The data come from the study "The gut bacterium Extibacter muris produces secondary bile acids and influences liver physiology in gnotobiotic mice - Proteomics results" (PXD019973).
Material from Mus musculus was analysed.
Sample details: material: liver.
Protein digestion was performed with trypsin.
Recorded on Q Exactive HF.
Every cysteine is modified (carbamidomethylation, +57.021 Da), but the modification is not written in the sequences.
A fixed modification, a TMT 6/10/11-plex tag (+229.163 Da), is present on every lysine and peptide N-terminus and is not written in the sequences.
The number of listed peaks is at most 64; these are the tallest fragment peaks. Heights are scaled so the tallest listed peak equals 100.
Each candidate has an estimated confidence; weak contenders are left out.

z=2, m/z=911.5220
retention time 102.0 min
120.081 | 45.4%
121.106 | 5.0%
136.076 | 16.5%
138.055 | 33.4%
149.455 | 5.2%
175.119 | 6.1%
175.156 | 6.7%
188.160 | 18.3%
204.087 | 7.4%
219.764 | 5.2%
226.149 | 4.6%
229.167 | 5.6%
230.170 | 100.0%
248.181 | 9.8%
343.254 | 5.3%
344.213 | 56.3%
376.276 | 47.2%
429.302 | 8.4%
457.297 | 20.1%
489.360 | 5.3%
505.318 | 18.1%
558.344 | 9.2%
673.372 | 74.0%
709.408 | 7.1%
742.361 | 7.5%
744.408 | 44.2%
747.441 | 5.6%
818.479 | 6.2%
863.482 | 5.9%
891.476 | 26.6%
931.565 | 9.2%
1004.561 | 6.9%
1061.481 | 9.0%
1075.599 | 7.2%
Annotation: 376.276 [y1], 505.318 [y2], 747.441 [y4], 818.479 [y5], 931.565 [y6], 344.213 [b1], 457.297 [b2], 558.344 [b3], 673.372 [b4], 744.408 [b5], 891.476 [b6], 1004.561 [b7], 1075.599 [b8], 429.302 [a2], 863.482 [a6], 120.081 [imm F], 230.170 [tag ion]
Candidate: NLTDAFLAEIEK (confidence 0.99)
PTMs: only the fixed ones
Chemical formula: C77[13C]8H138N16[15N]2O25
Calculated mass: 1821.0290 Da
Backbone bonds with an ion: 10 of 11
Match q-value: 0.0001
Observed mass: 1821.029 Da